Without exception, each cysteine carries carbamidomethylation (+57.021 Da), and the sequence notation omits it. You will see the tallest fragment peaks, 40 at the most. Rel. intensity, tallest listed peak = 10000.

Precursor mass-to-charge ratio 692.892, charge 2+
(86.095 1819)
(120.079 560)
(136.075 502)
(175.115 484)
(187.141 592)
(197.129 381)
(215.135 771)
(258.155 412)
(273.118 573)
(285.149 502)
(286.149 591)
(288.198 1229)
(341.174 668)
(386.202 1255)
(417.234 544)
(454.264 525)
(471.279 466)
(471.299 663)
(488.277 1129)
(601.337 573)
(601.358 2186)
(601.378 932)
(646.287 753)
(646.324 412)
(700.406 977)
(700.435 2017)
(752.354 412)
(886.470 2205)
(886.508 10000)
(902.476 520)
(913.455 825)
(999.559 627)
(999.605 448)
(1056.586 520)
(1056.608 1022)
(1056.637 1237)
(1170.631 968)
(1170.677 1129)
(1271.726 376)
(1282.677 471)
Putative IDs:
* LTNGIWVLAELR | 0.99
Modified residues: none | Calculated mass: 1383.7874 Da | Matched intensity: 57% | From protein: AP-1 complex subunit beta-1 (AP1B1, Q10567) | Position in protein: 902-913 | Species: Homo sapiens | Measured neutral mass: 1383.769 Da
Identified fragments:
imm. L/I: 86.095
a2: 187.141
b2-H2O: 197.129
int TNG: 273.118
y2: 288.198
b4: 386.202
y4: 488.277
y5: 601.358
y6: 700.435
y7: 886.508
y8: 999.605
y9: 1056.608
y10: 1170.677
y11: 1271.726

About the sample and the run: Sample organism: Homo sapiens. Tryptic digest of 4 µg cell lysate injected directly onto a 2 m, 100 µm i.d. monolithic silica C18 capillary column; 8 h gradient at 500 nL/min; TripleTOF 5600. Sample conditions: strain: 201B7 induced pluripotent stem cell line (passage 32); material: cell lysate tryptic digest. Proteins were cut into peptides with trypsin. Tandem mass spectra were obtained on TripleTOF 5600.